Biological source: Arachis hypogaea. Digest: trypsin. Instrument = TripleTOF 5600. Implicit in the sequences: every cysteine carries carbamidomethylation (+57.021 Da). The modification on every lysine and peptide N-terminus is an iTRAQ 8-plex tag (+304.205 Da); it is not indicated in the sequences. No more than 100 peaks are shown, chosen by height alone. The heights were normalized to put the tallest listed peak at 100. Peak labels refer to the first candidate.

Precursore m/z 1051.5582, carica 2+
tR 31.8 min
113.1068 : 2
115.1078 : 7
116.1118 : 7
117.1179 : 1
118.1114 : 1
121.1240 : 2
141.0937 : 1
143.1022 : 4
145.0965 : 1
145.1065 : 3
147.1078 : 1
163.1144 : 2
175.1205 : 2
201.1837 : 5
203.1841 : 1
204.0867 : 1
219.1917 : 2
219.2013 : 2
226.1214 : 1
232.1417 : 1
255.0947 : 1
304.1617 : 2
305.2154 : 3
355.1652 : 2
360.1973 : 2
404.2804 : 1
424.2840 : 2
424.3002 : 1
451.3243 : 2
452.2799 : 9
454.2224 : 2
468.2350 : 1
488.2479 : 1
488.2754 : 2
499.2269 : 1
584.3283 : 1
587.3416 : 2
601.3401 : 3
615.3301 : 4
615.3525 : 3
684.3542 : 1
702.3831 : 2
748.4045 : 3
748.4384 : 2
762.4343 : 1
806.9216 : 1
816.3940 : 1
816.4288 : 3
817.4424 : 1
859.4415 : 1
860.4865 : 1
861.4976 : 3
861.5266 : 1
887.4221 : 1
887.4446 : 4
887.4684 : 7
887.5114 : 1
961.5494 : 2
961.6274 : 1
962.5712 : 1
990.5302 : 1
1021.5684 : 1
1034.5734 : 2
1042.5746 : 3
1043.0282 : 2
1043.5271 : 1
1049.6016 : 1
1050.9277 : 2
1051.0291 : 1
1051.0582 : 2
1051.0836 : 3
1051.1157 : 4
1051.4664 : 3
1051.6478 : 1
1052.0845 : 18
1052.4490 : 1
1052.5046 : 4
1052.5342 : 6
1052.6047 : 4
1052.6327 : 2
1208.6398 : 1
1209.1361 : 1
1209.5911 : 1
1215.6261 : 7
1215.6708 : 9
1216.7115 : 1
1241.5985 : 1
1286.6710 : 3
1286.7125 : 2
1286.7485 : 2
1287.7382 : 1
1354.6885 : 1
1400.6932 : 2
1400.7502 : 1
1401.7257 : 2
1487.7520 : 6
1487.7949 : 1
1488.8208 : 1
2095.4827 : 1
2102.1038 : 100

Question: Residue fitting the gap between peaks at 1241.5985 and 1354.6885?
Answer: The residue mass of leucine or isoleucine (L/I) is 113.0841, which matches the gap of 113.0900.

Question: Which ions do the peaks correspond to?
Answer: 113.1068 = tag reporter, 115.1078 = tag reporter, 116.1118 = tag reporter, 117.1179 = tag reporter, 118.1114 = tag reporter, 175.1205 = y1, 232.1417 = y2, 360.1973 = y3, 424.2840 = a1, 452.2799 = b1, 488.2479 = y4, 587.3416 = a2, 601.3401 = y5, 615.3525 = b2, 684.3542 = b3-H2O, 702.3831 = b3, 748.4045 = y6, 816.4288 = b4, 861.4976 = y7, 887.4446 = b5, 990.5302 = y8, 1043.0282 = precursor-NH3^2, 1043.5271 = precursor-NH3^2 iso1, 1215.6261 = y10, 1241.5985 = b8, 1286.6710 = y11, 1354.6885 = b9, 1400.7502 = y12, 1487.7520 = y13

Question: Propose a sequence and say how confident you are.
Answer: FYSNAPQEIFIQQGR, 99%

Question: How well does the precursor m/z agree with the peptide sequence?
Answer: Calculated m/z: 1051.5522; error: +5.7 ppm.

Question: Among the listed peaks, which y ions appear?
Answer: y1, y2, y3, y4, y5, y6, y7, y8, y10, y11, y12 and y13.